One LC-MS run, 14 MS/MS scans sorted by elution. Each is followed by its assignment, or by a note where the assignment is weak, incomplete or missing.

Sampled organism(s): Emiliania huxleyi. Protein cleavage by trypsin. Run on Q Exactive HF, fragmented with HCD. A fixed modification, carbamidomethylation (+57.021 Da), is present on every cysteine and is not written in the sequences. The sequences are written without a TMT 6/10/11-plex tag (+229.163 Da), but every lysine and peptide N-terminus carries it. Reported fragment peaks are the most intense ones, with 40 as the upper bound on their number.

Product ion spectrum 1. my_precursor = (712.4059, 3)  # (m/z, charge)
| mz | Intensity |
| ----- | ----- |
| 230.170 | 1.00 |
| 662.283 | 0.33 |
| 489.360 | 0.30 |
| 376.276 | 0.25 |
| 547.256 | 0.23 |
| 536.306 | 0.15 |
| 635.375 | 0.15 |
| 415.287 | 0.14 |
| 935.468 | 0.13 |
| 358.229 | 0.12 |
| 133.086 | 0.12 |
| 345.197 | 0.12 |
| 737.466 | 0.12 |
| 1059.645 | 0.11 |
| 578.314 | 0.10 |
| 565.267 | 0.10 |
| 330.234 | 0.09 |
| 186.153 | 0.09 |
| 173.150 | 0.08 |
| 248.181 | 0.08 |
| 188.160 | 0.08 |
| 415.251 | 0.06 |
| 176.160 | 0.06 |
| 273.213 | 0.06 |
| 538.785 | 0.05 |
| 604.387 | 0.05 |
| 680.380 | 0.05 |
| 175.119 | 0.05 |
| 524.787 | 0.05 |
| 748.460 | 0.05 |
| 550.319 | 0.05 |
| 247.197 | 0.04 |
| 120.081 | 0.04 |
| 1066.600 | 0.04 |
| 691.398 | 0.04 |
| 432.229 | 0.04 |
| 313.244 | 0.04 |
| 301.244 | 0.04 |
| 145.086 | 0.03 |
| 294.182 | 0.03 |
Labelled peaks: 376.28 is y1 +K; 536.31 is y2 +C; 635.38 is y3 +V; 748.46 is y4 +I; 1059.65 is y7 +PTL; 737.47 is y9++ +GK; 345.20 is b1 +D; 432.23 is b2 +S; 547.26 is b3 +D; 662.28 is b4 +N[Deamidated]; 538.79 is b6++ +GK; 230.17 is cleaved tag
Putative peptide: DSDN[Deamidated]GKPTLIVCK
Probability: 99%

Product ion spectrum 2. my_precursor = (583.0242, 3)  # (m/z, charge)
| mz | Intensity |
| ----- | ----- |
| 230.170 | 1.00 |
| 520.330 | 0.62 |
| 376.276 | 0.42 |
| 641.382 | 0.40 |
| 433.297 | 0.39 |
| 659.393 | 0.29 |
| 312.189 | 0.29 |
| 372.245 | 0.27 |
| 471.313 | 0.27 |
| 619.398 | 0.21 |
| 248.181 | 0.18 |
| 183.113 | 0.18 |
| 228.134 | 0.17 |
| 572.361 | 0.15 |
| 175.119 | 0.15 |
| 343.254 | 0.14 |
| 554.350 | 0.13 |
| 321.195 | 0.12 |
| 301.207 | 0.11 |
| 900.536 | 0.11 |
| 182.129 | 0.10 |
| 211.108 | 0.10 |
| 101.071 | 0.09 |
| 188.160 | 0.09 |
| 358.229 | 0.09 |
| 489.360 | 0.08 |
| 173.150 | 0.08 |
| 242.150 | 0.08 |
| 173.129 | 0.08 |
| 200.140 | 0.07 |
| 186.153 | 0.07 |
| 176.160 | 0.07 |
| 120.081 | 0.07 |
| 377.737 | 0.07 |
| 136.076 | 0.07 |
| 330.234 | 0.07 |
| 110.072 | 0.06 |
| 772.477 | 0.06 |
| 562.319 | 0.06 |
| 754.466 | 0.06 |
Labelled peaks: 376.28 is y1 +K; 433.30 is y2 +G; 520.33 is y3 +S; 619.40 is y4 +V; 301.21 is b1 +A; 372.25 is b2 +A; 471.31 is b3 +V; 572.36 is b4 +T; 659.39 is b5 +S; 772.48 is b6 +L; 900.54 is b7 +Q; 554.35 is b4-H2O; 641.38 is b5-H2O; 754.47 is b6-H2O; 200.14 is QV-CO internal; 228.13 is QV internal; 242.15 is LQ internal; 101.07 is imm. Q; 230.17 is cleaved tag
Putative peptide: AAVTSLQVQVSGK with an M+1 precursor
Probability: 99%

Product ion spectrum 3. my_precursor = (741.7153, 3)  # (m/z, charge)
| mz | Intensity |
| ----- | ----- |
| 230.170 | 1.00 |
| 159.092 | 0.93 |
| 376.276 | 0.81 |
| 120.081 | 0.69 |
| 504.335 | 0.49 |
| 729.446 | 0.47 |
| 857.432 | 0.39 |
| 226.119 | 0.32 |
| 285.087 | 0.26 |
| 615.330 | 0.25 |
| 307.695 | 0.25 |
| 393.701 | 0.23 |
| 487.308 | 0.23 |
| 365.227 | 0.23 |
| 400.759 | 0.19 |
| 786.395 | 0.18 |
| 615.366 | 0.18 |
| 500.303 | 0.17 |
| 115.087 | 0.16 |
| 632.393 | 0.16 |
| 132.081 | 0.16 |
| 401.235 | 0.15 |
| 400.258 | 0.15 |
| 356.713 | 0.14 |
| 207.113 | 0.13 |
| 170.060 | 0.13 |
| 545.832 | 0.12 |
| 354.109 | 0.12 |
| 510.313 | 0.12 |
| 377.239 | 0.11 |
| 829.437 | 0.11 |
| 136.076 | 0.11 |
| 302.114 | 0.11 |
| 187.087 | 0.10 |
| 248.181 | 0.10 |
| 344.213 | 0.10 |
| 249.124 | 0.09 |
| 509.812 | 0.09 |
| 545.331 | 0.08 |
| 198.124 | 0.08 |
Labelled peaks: 376.28 is y1 +K; 504.34 is y2 +Q; 632.39 is y3 +Q; 729.45 is y4 +P; 365.23 is y4++; 344.21 is b1 +N; 401.24 is b2 +G; 500.30 is b3 +V; 615.33 is b4 +D; 786.40 is b6 +NG; 857.43 is b7 +A; 487.31 is y2-NH3; 615.37 is y3-NH3; 356.71 is y4-NH3++; 829.44 is a7; 198.12 is PQ-CO internal; 226.12 is PQ internal; 249.12 is FT internal; 302.11 is WD internal; 120.08 is imm. F; 159.09 is imm. W; 230.17 is cleaved tag
Putative peptide: NGVDNGAWDSFTPQQK with an M+1 precursor
Probability: 99%

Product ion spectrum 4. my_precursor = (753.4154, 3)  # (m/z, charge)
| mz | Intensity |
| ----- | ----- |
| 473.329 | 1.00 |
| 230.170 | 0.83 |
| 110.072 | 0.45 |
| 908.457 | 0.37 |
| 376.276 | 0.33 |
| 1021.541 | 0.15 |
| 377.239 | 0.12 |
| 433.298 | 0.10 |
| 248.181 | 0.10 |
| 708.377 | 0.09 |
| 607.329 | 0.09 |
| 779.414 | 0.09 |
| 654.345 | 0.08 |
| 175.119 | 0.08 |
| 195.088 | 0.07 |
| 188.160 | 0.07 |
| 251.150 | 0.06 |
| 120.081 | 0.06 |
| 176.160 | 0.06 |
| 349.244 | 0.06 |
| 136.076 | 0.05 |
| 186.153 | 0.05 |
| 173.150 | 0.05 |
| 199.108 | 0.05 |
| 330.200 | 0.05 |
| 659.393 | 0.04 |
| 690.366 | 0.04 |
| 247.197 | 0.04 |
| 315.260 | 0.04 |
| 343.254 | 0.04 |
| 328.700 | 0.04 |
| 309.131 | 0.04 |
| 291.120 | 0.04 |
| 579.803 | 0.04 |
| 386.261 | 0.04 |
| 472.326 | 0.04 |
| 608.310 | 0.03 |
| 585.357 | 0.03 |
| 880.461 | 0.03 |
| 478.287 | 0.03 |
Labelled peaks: 376.28 is y1 +K; 473.33 is y2 +P; 377.24 is b1 +F; 478.29 is b2 +T; 607.33 is b3 +E; 708.38 is b4 +T; 779.41 is b5 +A; 908.46 is b6 +E; 1021.54 is b7 +L; 579.80 is b8++ +H; 608.31 is b9++ +G; 690.37 is b4-H2O; 349.24 is a1; 880.46 is a6; 195.09 is HG internal; 251.15 is LH internal; 309.13 is HGN internal; 110.07 is imm. H; 120.08 is imm. F; 230.17 is cleaved tag
Putative peptide: FTETAELHGNLNLDPK with an M+1 precursor
Probability: 99%

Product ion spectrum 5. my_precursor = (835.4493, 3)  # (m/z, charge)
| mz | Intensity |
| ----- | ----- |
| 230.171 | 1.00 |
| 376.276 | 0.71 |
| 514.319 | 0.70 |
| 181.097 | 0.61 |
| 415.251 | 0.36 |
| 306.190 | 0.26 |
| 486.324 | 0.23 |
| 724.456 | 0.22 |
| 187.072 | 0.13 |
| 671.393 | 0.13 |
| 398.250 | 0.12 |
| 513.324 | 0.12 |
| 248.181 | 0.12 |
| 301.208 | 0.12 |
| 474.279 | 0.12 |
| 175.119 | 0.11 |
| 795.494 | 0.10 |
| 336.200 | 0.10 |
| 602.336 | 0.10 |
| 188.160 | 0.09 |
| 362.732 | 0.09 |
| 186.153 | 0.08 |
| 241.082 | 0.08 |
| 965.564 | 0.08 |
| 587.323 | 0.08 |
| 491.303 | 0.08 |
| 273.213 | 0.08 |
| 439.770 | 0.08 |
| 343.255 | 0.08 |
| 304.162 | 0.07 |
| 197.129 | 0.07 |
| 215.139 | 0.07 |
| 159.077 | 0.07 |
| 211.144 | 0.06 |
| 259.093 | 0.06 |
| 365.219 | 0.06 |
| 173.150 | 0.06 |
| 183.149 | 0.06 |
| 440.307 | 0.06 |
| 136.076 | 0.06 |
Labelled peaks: 376.28 is y1 +K; 491.30 is y2 +D; 301.21 is b1 +A; 415.25 is b2 +N; 514.32 is b3 +V; 724.46 is b5 +PL; 795.49 is b6 +A; 474.28 is y2-NH3; 671.39 is y4-CH4SO; 965.56 is b8-H2O; 273.21 is a1; 486.32 is a3; 159.08 is GE-CO internal; 183.15 is PL-CO internal; 187.07 is GE internal; 197.13 is VP internal; 211.14 is PL internal; 241.08 is EE-H2O internal; 259.09 is EE internal; 230.17 is cleaved tag
Putative peptide: ANVPLATSVGEELEEPM[Oxidation]DK with an M+1 precursor
Probability: 75%

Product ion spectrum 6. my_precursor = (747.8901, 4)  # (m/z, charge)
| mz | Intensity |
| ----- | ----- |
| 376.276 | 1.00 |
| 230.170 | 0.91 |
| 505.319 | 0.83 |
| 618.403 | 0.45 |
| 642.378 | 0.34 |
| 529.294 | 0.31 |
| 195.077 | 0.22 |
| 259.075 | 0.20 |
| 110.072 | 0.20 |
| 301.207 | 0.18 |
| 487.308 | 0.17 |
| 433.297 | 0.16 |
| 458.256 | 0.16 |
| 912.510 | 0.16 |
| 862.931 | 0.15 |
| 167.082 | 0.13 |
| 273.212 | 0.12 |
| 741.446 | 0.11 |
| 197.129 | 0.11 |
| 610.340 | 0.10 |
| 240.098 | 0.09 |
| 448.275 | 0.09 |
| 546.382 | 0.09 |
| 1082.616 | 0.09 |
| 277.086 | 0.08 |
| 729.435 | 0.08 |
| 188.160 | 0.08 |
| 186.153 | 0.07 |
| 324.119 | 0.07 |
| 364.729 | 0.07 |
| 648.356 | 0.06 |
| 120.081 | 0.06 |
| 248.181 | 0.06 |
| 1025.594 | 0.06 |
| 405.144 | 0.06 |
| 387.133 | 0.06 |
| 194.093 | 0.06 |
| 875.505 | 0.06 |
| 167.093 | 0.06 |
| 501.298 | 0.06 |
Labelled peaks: 376.28 is y1 +K; 505.32 is y2 +E; 618.40 is y3 +L; 875.51 is y5 +EQ; 458.26 is b2 +NN; 529.29 is b3 +A; 642.38 is b4 +I; 741.45 is b5 +V; 912.51 is b7 +GN; 1025.59 is b8 +I; 1082.62 is b9 +G; 610.34 is b10++ +H; 862.93 is b14++; 487.31 is y2-H2O; 729.44 is y4-NH3; 364.73 is y4-H2O++; 501.30 is a3; 259.08 is M[Oxidation]E-H2O internal; 277.09 is M[Oxidation]E internal; 387.13 is QM[Oxidation]E-H2O internal; 405.14 is QM[Oxidation]E internal; 110.07 is imm. H; 120.08 is imm. F; 230.17 is cleaved tag
Putative peptide: NNAIVGNIGHFDNEIQM[Oxidation]EQLEK with an M+1 precursor
Probability: 99%

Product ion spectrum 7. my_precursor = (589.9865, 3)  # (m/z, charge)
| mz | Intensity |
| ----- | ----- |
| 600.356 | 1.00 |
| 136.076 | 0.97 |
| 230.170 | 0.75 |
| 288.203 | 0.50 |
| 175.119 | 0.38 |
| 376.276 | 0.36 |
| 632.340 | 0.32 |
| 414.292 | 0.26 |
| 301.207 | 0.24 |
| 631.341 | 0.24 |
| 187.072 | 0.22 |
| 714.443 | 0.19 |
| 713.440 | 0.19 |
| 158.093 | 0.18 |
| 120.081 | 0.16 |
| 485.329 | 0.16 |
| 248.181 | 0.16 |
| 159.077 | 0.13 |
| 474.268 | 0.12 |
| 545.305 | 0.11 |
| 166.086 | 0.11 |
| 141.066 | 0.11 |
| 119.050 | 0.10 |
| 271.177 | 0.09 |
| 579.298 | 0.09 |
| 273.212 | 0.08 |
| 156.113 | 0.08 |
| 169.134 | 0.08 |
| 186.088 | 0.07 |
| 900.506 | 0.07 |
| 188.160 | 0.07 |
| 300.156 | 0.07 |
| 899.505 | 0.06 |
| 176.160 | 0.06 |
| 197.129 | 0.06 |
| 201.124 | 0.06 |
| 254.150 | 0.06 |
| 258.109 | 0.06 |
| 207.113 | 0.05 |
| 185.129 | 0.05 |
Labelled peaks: 175.12 is y1 +R; 288.20 is y2 +I; 474.27 is y4 +GE; 545.31 is y5 +A; 632.34 is y6 +S; 301.21 is b1 +A; 414.29 is b2 +I; 485.33 is b3 +A; 600.36 is b4 +D; 713.44 is b5 +L; 899.51 is b7 +AD; 158.09 is y1-NH3; 271.18 is y2-NH3; 273.21 is a1; 141.07 is SA-H2O internal; 159.08 is SA internal; 185.13 is IA internal; 187.07 is AD internal; 258.11 is ADA internal; 300.16 is IAD internal; 136.08 is imm. Y; 230.17 is cleaved tag; 714.44 is b5 isotope; 900.51 is b7 isotope
Putative peptide: AIADLADAYSAGEIR with an M+3 precursor
Probability: 99%

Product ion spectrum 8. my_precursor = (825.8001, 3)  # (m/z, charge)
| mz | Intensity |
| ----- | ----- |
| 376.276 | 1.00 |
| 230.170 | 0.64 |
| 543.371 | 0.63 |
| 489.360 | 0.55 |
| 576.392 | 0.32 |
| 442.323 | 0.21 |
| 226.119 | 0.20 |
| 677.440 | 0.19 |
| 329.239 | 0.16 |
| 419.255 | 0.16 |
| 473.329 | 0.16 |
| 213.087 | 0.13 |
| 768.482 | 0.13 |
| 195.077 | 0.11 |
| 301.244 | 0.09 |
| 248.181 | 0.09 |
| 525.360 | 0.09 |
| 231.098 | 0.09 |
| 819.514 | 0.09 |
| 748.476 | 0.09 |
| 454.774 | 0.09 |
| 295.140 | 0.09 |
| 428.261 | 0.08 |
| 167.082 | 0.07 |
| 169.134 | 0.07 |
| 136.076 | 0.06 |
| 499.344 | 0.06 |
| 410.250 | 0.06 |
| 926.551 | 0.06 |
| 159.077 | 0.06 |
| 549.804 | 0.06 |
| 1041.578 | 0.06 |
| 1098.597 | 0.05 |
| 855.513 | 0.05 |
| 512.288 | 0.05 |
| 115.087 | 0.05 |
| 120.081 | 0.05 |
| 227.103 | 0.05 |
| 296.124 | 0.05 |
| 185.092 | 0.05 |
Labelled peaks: 376.28 is y1 +K; 489.36 is y2 +L; 576.39 is y3 +S; 677.44 is y4 +T; 748.48 is y5 +A; 819.51 is y6 +A; 329.24 is b1 +V; 442.32 is b2 +L; 543.37 is b3 +T; 768.48 is b5 +PQ; 855.51 is b6 +S; 926.55 is b7 +A; 1041.58 is b8 +D; 1098.60 is b9 +G; 525.36 is b3-H2O; 301.24 is a1; 159.08 is SA internal; 213.09 is ET-H2O internal; 226.12 is PQ internal; 231.10 is ET internal; 230.17 is cleaved tag
Putative peptide: VLTPQSADGVETEVAATSLK with an M+1 precursor
Probability: 99%

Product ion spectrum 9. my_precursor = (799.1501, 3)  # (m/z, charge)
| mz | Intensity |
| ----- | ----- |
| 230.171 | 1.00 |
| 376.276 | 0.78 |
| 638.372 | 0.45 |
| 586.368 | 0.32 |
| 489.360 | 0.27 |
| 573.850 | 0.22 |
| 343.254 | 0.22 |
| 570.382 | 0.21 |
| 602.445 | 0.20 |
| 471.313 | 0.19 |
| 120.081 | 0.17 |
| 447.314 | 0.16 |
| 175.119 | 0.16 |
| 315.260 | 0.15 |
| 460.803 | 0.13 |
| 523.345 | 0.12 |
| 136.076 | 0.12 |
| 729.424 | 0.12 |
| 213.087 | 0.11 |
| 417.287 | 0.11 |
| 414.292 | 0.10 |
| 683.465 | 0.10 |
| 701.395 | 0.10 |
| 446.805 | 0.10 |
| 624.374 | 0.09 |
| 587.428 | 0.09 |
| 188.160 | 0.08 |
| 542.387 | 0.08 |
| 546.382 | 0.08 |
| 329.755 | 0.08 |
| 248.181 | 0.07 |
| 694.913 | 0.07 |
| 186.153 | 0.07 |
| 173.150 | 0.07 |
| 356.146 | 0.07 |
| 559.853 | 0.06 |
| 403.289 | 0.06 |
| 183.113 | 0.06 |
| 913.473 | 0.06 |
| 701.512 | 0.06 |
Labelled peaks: 376.28 is y1 +K; 489.36 is y2 +I; 602.45 is y3 +L; 701.51 is y4 +V; 587.43 is b1 +K; 417.29 is b3++ +VF; 460.80 is b4++ +S; 573.85 is b6++ +PE; 638.37 is b7++ +E; 694.91 is b8++ +I; 729.42 is b9-H2O++; 356.15 is PEE internal; 120.08 is imm. F; 230.17 is cleaved tag
Putative peptide: KVFSPEEISAM[Oxidation]VLIK with an M+1 precursor
Probability: 99%

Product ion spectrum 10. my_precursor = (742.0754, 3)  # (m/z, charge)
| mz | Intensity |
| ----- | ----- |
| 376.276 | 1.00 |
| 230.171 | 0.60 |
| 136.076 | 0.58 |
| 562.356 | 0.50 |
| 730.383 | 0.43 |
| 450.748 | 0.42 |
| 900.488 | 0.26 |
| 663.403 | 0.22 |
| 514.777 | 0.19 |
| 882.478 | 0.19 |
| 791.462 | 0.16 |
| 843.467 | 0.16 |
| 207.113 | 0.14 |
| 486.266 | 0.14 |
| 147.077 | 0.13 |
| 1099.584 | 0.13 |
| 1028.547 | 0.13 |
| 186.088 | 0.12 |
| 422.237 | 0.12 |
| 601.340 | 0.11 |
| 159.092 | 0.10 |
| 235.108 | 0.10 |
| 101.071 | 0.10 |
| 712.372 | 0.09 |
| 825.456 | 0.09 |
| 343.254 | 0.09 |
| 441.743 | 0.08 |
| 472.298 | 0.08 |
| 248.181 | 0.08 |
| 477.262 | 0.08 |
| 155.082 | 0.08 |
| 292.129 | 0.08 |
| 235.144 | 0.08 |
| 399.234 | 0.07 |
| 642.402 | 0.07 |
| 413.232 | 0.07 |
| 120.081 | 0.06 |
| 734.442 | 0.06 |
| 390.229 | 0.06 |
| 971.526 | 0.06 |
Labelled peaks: 376.28 is y1 +K; 562.36 is y2 +W; 663.40 is y3 +T; 734.44 is y4 +A; 791.46 is y5 +G; 343.25 is b1 +I; 472.30 is b2 +E; 601.34 is b3 +E; 730.38 is b4 +E; 843.47 is b5 +I; 900.49 is b6 +G; 971.53 is b7 +A; 1028.55 is b8 +G; 1099.58 is b9 +A; 712.37 is b4-H2O; 825.46 is b5-H2O; 882.48 is b6-H2O; 186.09 is GAG internal; 207.11 is YA-CO internal; 235.11 is YA internal; 292.13 is YAG internal; 136.08 is imm. Y; 159.09 is imm. W; 230.17 is cleaved tag
Putative peptide: IEEEIGAGAVYAGATWK with an M+1 precursor
Probability: 99%

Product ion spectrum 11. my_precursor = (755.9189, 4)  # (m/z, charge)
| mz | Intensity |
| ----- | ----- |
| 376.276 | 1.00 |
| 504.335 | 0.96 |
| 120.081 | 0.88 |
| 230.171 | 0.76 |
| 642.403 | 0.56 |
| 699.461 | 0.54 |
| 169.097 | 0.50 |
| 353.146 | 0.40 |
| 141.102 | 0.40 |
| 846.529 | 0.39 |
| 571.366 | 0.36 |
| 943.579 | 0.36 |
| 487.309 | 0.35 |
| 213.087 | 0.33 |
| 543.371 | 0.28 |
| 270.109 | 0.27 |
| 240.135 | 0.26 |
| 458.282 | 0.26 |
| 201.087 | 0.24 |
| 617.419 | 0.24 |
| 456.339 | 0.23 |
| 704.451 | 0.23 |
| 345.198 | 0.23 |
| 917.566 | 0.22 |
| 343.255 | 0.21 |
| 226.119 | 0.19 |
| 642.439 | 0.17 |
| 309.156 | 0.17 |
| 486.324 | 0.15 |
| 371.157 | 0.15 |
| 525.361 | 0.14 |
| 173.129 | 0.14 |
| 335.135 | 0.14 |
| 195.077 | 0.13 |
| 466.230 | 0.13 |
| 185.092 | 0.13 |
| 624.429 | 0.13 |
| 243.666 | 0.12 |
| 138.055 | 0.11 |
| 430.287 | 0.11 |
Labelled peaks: 376.28 is y1 +K; 504.34 is y2 +Q; 617.42 is y3 +L; 704.45 is y4 +S; 943.58 is y7 +PAA; 343.26 is b1 +L; 456.34 is b2 +L; 543.37 is b3 +S; 642.44 is b4 +V; 699.46 is b5 +G; 846.53 is b6 +F; 917.57 is b7 +A; 486.32 is y2-H2O; 487.31 is y2-NH3; 525.36 is b3-H2O; 624.43 is b4-H2O; 141.10 is PA-CO internal; 169.10 is PA internal; 185.09 is PD-CO internal; 201.09 is AE internal; 213.09 is PD internal; 240.14 is PAA internal; 270.11 is PDG internal; 371.16 is PDGT internal; 120.08 is imm. F; 230.17 is cleaved tag
Putative peptide: LLSVGFAETDAM[Oxidation]LPDGTLPAASLQK with an M+1 precursor
Probability: 95%

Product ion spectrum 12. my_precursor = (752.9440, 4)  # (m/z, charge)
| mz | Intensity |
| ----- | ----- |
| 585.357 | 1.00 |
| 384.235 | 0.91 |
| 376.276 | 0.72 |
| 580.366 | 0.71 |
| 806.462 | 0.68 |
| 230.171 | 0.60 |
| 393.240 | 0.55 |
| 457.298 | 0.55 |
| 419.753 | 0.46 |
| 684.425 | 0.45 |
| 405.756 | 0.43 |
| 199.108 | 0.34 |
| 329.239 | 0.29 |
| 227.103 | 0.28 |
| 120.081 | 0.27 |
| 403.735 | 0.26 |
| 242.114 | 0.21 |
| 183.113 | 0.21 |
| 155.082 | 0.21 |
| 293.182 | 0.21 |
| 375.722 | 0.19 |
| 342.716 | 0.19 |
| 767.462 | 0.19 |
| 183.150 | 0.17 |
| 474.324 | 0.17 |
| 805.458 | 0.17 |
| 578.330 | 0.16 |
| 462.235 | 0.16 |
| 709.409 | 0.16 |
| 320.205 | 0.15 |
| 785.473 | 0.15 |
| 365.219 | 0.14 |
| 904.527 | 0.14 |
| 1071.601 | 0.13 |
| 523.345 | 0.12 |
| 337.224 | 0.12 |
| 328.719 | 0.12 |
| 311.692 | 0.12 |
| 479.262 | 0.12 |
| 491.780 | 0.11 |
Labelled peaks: 376.28 is y1 +K; 523.35 is y2 +F; 580.37 is y3 +G; 709.41 is y4 +E; 806.46 is y5 +P; 403.74 is y5++; 329.24 is b1 +V; 457.30 is b2 +Q; 585.36 is b3 +Q; 684.43 is b4 +V; 785.47 is b5 +T; 1071.60 is b9; 767.46 is b5-H2O; 155.08 is PG internal; 199.11 is PE-CO internal; 227.10 is PE internal; 365.22 is PGPL internal; 479.26 is PGPLN internal; 578.33 is PGPLNV internal; 120.08 is imm. F; 230.17 is cleaved tag
Putative peptide: VQQVTASGAPGPLNVGAVVILPEGFK with an M+2 precursor
Probability: 90%

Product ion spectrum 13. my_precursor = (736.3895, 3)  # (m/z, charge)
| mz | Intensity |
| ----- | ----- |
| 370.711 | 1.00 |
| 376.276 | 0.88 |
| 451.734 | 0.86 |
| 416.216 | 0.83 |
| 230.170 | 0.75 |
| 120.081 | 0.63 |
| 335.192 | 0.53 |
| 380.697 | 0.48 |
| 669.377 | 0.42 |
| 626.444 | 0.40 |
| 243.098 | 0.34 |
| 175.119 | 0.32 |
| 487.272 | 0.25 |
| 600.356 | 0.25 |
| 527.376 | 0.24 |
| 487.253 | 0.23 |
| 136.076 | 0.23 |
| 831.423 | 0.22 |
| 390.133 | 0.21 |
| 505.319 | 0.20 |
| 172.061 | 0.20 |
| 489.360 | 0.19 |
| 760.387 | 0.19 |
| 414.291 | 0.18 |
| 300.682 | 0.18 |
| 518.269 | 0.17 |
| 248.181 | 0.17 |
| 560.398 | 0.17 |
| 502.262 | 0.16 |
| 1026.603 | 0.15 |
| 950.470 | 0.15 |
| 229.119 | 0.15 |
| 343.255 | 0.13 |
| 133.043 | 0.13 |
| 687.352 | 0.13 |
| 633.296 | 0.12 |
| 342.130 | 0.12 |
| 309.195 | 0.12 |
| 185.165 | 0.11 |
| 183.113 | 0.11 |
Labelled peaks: 175.12 is y1 +R; 518.27 is y5; 633.30 is y6 +D; 950.47 is y9 +GLF; 487.27 is b3 +AGE; 600.36 is b4 +L; 760.39 is b5 +C; 831.42 is b6 +A; 120.08 is imm. F; 133.04 is imm. C(cam); 230.17 is cleaved tag
Putative peptide: AGELCAAAALVGLFDQSGAR with an M+1 precursor
Probability: 90%

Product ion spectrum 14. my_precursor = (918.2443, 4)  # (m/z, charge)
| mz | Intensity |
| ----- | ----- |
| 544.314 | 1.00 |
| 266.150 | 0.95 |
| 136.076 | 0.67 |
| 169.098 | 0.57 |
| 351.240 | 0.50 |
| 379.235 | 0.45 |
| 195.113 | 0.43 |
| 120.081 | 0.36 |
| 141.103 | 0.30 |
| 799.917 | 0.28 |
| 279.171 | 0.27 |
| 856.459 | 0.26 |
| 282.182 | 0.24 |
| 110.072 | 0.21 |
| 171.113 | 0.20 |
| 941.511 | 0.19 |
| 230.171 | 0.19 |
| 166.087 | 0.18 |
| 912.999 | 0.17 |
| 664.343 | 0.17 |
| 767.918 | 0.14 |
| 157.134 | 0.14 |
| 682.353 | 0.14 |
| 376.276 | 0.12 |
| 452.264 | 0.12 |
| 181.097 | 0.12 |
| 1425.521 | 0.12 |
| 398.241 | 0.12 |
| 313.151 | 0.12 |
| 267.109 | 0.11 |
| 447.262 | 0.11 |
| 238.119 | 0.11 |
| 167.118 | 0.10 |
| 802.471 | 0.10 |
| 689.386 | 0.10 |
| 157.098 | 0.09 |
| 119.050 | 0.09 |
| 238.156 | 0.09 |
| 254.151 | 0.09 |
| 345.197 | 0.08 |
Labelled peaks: 166.09 is y1 +F; 279.17 is y2 +I; 447.26 is y4 +PA; 544.31 is y5 +P; 689.39 is b5; 802.47 is b6 +I; 799.92 is b13++; 856.46 is b14++ +I; 913.00 is b15++ +L; 941.51 is b16++ +G; 266.15 is APP internal; 282.18 is PAI internal; 313.15 is PTGG internal; 379.24 is PPAI internal; 110.07 is imm. H; 120.08 is imm. F; 136.08 is imm. Y; 230.17 is cleaved tag
Putative peptide: AAM[Oxidation]LGITGCLVHEILGVDALYPTGGLGGAAPPAIF with an M+2 precursor
Probability: 45%
Runners-up: AAM[Oxidation]LGITGCLVHELLGVDALYPTGGLGGAAPPAIF with an M+2 precursor - 45%
I/L variants: identical fragment masses.